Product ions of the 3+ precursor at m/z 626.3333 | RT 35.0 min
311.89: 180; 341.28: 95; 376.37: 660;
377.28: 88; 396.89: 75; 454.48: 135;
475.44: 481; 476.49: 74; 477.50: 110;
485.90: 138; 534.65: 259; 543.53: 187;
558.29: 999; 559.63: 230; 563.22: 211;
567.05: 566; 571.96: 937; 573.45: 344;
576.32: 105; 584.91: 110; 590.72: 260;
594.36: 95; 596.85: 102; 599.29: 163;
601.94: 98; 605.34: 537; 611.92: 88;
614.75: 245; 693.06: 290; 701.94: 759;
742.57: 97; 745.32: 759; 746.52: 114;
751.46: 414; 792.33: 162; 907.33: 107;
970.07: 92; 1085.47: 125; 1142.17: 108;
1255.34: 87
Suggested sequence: (+229.16)-ASQDNPQDGIM(+15.99)VK(+229.16)
Confidence in the match: 99%
PTMs: a TMT 6/10/11-plex tag on the N-terminus, oxidation on M11 and a TMT 6/10/11-plex tag on K13
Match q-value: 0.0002
Species: Homo sapiens
Measured neutral mass: 1875.978 Da
Order not shown by the fragments: A1-N5, P6-Q7
Marked peaks:
376.37 → y1 +K(+229.16)
475.44 → y2 +V
311.89 → y3++ +M(+15.99)
792.33 → y5 +GI
396.89 → y5++
907.33 → y6 +D
454.48 → y6++
567.05 → y8++ +PQ
485.90 → b7++
1085.47 → b8 +D
543.53 → b8++
571.96 → b9++ +G
701.94 → b11++ +IM(+15.99)
751.46 → b12++ +V
605.34 → y3-NH3
614.75 → y9-H2O++
693.06 → b11-H2O++
742.57 → b12-H2O++
745.32 → b5 or y11++
377.28 → y1 isotope
476.49 → y2 isotope

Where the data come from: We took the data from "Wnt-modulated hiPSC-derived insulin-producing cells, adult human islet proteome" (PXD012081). organism=Homo sapiens. Sample details: run type: fraction series; material: hiPSC-derived pancreatic endocrine cells and adult pancreatic islets (mixed in TMT pool); extract: basic pH reversed-phase peptide fraction. The peptides come from proteins digested with trypsin. Acquisition details: instrument Orbitrap Fusion, fragmentation CID. Fragment tolerance: 0.5 m/z.